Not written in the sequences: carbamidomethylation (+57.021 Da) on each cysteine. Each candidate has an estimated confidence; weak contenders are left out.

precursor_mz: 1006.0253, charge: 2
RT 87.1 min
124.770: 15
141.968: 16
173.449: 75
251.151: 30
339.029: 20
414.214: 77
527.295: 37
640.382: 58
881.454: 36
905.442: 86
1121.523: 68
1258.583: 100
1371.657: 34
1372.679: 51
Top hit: LHYLLLHTDGPLASSW(+31.99)R
Chance of being right: 35%
Competing matches: something unlisted (prob. 65%)
Peak identities:
124.770: 15 <unassigned>
141.968: 16 <unassigned>
173.449: 75 <unassigned>
251.151: 30 <b2>
339.029: 20 <unassigned>
414.214: 77 <b3>
527.295: 37 <b4>
640.382: 58 <b5>
881.454: 36 <unassigned>
905.442: 86 <y8>
1121.523: 68 <y10>
1258.583: 100 <y11>
1371.657: 34 <y12>
1372.679: 51 <unassigned>

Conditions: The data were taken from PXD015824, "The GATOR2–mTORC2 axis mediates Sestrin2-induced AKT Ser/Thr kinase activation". The sample derives from Homo sapiens. Sample details: strain: HepG2; material: cell lysate; extract: anti-Flag pull-down; time: 24 h after adenovirus. Peptides were generated by digestion with trypsin. The instrument in this experiment was Orbitrap Fusion; ions were fragmented by HCD.